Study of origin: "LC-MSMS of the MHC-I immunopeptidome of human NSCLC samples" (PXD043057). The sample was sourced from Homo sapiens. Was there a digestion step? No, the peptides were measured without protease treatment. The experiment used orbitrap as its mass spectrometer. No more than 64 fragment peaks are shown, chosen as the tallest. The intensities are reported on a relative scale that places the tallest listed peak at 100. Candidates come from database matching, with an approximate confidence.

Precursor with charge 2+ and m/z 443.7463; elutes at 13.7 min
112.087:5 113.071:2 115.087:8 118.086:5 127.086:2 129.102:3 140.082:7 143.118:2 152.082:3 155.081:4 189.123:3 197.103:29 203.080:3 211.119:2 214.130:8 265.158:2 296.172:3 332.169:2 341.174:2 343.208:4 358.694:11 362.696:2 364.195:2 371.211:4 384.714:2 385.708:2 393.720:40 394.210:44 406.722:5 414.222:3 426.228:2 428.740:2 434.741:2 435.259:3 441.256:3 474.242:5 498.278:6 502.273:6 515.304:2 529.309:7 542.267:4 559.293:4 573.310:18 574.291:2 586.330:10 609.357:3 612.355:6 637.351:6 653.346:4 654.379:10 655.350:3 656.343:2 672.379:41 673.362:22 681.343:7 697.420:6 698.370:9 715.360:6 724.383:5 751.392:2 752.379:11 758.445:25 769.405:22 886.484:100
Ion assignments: y1 +V (118.09); y2 +A (189.12); y5 +PSR (529.31); y5^2 (265.16); y6 +G (586.33); y7 +S (673.36); b2 +GR (214.13); b6 (542.27); b7 +R (698.37); b8 +A (769.41); y7-H2O (655.35); y8-NH3^2 (406.72); b2-NH3 (197.10); b7-NH3 (681.34); b7-NH3^2 (341.17); b8-H2O (751.39); b8-NH3 (752.38); precursor-H2O^2 (434.74); precursor (886.48); R-NH3 immonium (112.09)
Top candidate: GRSGPSRAV (high)
PTMs: none
Formula: C35H63N15O12
Theoretical neutral mass: 885.4781 Da
Cleavages seen: 6 of 8
Taxon: Homo sapiens
Neutral mass: 885.478 Da
Likely interfering peptide: GRVAGGRNV (2+, m/z 443.25): b5 (441.26); b6 (498.28); y5 (502.27); y6 (573.31); b7 (654.38); y7 (672.38)